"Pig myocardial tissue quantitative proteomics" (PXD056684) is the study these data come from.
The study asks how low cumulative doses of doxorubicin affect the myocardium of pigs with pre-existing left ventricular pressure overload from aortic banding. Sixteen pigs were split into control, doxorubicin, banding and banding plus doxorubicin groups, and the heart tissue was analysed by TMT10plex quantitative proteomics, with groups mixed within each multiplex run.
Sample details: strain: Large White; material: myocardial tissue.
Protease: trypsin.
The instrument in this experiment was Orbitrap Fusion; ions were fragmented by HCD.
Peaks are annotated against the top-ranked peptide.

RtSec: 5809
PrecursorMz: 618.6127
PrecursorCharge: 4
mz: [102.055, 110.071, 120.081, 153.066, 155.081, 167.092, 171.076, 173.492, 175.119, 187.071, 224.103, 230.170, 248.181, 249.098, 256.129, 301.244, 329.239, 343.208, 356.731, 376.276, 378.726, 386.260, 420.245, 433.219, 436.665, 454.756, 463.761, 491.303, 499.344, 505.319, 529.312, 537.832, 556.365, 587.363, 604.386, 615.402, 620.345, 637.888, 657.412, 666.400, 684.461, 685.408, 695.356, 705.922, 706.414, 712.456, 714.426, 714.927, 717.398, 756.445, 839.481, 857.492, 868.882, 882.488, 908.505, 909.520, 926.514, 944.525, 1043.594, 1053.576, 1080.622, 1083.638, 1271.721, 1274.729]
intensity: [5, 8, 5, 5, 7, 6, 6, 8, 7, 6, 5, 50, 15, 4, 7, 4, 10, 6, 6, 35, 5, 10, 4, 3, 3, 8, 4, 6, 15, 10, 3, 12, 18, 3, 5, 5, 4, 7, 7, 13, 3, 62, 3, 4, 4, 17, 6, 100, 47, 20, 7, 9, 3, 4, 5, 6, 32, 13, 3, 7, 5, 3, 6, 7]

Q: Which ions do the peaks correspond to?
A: {"y1 +K(+229.16)": 376.276, "y2 +D": 491.303, "y3 +E": 620.345, "y4 +P": 717.398, "y5++ +K(+229.16)": 537.832, "y6++ +V": 587.363, "y7++ +T": 637.888, "y8++ +G": 666.400, "y9++ +P": 714.927, "b1 +(+229.16)-V": 329.239, "b2 +G": 386.260, "b3 +L": 499.344, "b4 +G": 556.365, "b5 +E": 685.408, "b6 +A": 756.445, "b7 +T": 857.492, "b8 +S": 944.525, "b9 +V": 1043.594, "y9-H2O++": 705.922, "y9-NH3++": 706.414, "b7-H2O": 839.481, "b8-H2O": 926.514, "a1": 301.244, "a5": 657.412, "int(PG)": 155.081, "int(GE)": 187.071, "int(PGT)": 256.129, "int(GTVK(+229.16))": 615.402, "int(PGTVK(+229.16))": 712.456, "imm(E)": 102.055, "intact tag": 230.170}

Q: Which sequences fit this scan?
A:
1) (+229.16)-VGLGEATSVPGTVK(+229.16)PEDK(+229.16)	0.99

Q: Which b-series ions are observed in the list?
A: b1, b2, b3, b4, b5, b6, b7, b8 and b9.

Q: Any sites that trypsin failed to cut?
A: The peptide contains none.